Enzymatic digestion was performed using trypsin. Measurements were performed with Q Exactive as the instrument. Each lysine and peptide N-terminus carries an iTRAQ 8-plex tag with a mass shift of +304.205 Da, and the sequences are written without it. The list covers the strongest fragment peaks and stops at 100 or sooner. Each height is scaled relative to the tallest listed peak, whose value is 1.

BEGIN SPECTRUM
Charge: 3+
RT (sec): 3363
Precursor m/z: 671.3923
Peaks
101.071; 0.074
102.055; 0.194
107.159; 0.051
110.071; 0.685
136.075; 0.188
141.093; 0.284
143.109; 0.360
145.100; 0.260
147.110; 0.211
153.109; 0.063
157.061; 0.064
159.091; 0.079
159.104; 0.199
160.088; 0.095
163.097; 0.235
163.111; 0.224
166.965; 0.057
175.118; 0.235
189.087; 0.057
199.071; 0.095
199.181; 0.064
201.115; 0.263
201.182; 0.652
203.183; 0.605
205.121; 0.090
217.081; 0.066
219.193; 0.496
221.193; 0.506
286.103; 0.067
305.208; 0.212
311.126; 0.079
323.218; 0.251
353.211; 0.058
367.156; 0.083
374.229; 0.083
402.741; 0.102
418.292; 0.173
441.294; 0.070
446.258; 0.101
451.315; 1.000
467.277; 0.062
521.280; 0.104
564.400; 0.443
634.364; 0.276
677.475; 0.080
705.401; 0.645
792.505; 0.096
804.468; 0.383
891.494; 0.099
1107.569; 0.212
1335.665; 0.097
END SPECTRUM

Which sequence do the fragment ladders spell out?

Given a precursor m/z of 671.3923 and a charge of 3+, the neutral mass equals 2011.155 Da.

y series, read from the C-terminus, starting from water plus a proton (19.018):
y1 451.315: +432.297 = K(+304.21)
y2 564.400: +113.085 = L/I
y3 677.475: +113.075 = L/I
y4 792.505: +115.030 = D
Spacing between the final y ion and MH+: 1219.66 = an open gap

Starting from a proton (1.007), the b series reads from the N-terminus:
b2 521.280: +520.273 = possibly D + T, or E + S, after taking off the terminal +304.21 (order not shown)
b3 634.364: +113.084 = L/I
b4 705.401: +71.037 = A
b5 804.468: +99.067 = V
b6 891.494: +87.026 = S
b8 1107.569: +216.075 = possibly C + L/I, or D + T, or E + S (order not shown)
b10 1335.665: +228.096 = possibly D + L/I, or E + V, or M + P, or N + N (order not shown)
Delta (MH+ - H2O - last b): 658.49 = an open gap

Between the cleavages of b 1107.569 and y 792.505, by the precursor mass: 113.10 = L/I

Together the steps give [520.273 Da]LAVS[216.075 Da]LDLLK, with each open stretch written as its mass. Read L as L or I.

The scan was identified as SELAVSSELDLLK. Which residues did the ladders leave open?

[iTRAQ8plex]-SE accounts for the 520.273 gap (calc. 520.280).
SE accounts for the 216.075 gap (calc. 216.075).
The peptide's calculated mass is 2011.166 Da.

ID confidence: 0.99
Annotated peaks: Imm-E 102.06 | tag ion 305.21 | y1 451.32 | b2 521.28 | y2 564.40 | b3 634.36 | y3 677.48 | b4 705.40 | y4 792.51 | b5 804.47 | b6 891.49 | b8 1107.57 | b10 1335.67